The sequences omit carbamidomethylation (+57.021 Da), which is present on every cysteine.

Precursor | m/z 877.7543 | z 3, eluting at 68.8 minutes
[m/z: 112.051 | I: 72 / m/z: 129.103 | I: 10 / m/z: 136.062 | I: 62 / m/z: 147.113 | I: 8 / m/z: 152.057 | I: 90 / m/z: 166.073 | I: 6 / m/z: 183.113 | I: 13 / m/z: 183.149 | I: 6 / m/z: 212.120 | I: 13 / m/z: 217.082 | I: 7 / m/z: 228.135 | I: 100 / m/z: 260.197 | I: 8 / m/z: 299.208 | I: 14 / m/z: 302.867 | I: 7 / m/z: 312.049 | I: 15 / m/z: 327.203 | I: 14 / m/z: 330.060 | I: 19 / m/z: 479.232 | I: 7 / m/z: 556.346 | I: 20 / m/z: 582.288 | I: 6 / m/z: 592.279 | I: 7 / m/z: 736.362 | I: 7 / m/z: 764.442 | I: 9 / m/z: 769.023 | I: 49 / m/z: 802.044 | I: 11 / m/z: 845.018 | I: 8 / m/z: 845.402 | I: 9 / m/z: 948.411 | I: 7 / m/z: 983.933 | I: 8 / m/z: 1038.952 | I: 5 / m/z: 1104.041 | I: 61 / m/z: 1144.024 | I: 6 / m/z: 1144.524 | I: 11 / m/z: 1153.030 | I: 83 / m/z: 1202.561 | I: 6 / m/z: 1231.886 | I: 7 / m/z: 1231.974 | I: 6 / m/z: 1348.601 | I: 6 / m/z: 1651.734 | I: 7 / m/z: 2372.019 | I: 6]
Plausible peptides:
- GAVVPLQAGDGEEGPAPEPHS(+79.97)PPSKK, 0.90
Modifications: phosphorylation on S21 | Neutral mass: 2630.241 Da | Peptide ends: one end was not made by the enzyme
Assignments:
- 228.14: b3
- 1153.03: y22^2+
- 1104.04: y22-H3PO4^2+
- 556.35: y5
- 327.20: b4
- 299.21: a4
- 1144.52: y22-NH3^2+
- 802.04: y23^3+
- 129.10: y1-H2O
- 983.93: y19^2+
- 147.11: y1
- 592.28: y10^2+
- 948.41: y18^2+
- 479.23: y8^2+
- 1202.56: y23^2+
- 582.29: internal PLQAGD
- 1144.02: y22-H2O^2+
- 1038.95: y20-H2O^2+

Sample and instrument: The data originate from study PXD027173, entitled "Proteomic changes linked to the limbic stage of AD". Species of origin: Homo sapiens. Experimental condition: material: brain tissue, entorhinal cortex; clinical group: Alzheimer's disease (Braak stage III-IV); extract: Fe(III)-IMAC phosphopeptide enrichment. Digestion enzyme: trypsin. Tandem mass spectra were obtained on Q Exactive HF by means of HCD fragmentation.